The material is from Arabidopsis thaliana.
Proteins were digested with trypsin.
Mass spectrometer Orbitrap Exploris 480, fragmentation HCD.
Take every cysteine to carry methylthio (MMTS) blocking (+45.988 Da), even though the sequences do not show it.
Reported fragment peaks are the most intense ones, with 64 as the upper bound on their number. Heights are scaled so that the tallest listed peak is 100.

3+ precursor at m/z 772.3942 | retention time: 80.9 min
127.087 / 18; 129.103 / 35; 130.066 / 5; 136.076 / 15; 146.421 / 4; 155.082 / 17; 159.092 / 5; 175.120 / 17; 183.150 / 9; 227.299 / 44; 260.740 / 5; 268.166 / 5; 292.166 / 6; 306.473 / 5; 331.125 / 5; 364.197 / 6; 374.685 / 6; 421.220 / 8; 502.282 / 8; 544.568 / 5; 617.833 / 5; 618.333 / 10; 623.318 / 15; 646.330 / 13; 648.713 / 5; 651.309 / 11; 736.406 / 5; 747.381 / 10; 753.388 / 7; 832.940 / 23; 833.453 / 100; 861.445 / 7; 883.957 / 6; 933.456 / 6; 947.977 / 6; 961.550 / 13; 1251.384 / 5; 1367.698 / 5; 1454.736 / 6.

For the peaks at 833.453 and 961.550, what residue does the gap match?
Observed difference: 128.097. Matching residue: lysine (K). Residue mass: 128.095.

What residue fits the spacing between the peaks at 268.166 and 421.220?
A gap of 153.054 fits histidine (H) with oxidation, residue mass 153.054.

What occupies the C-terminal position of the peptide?
R (arginine).

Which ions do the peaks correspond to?
y1	175.120
y5	623.318
y6	736.406
y7	833.453
y8	961.550
y11	1367.698
y12	1454.736
y14^2	832.940
y16^2	947.977
y19^3	753.388
b2	155.082
b3	268.166
b4	421.220
b6	651.309
b7^2	374.685
b8	861.445
y10-H2O^2	617.833
y10-NH3^2	618.333
a2	127.087
int(YK)	292.166
int(SDQ)	331.125
int(PLH(+15.99))	364.197
imm Y	136.076

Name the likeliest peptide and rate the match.
GPLH(+15.99)ETPISDQYKPLGYLDR
Probability: 0.90